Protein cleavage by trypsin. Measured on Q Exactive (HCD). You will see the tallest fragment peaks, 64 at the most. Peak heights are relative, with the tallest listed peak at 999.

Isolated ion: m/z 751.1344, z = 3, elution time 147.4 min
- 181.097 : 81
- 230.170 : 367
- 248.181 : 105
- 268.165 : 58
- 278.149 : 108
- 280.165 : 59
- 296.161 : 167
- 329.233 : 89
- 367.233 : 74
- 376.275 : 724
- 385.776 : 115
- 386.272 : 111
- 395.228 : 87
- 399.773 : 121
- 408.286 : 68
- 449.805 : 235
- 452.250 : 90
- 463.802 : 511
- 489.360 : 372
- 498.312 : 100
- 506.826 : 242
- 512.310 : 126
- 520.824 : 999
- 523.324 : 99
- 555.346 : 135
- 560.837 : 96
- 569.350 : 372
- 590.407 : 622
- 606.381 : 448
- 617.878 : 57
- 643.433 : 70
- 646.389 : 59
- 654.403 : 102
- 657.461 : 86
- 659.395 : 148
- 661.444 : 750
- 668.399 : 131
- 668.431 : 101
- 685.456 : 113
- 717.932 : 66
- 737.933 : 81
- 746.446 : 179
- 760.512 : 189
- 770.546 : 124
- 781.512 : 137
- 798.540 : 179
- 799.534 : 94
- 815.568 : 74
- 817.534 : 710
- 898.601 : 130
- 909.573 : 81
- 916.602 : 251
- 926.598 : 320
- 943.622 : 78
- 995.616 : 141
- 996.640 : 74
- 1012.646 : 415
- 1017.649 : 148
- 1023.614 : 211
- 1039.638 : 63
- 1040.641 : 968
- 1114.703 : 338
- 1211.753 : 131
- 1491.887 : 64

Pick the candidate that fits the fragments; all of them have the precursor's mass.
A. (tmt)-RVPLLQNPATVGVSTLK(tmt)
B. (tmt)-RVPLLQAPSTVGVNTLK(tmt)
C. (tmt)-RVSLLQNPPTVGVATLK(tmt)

Choice C, (tmt)-RVSLLQNPPTVGVATLK(tmt). Looking at matched b and y ions, we get 4 for A, 4 for B and 25 for C.

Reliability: near certain
Explained peaks:
520.82	b(7)(2+)
1040.64	b(7)
661.44	y(4)
376.28	y(1)
817.53	y(6)
590.41	y(3)
463.80	b(6)(2+)
606.38	y(10)(2+)
1012.65	a(7)
489.36	y(2)
569.35	b(8)(2+)
230.17	cleaved tag
1114.70	y(9)
926.60	b(6)
916.60	y(7)
1023.61	b(7)-NH3
760.51	y(5)
798.54	b(5)
746.45	b(12)(2+)
296.16	int PPT
659.40	b(10)-H2O(2+)
1017.65	y(8)
781.51	b(5)-NH3
555.35	b(3)-NH3
1211.75	y(10)
668.40	b(10)(2+)
898.60	a(6)
512.31	b(7)-NH3(2+)
770.55	a(5)
399.77	b(5)(2+)
685.46	b(4)
386.27	b(1)
278.15	int PPT-H2O
654.40	y(11)-H2O(2+)
668.43	b(4)-NH3
560.84	b(8)-NH3(2+)
452.25	int PPTVG
395.23	int PPTV
657.46	a(4)
737.93	b(12)-NH3(2+)
909.57	b(6)-NH3
643.43	y(4)-H2O
717.93	b(11)(2+)
1491.89	b(12)
617.88	b(9)(2+)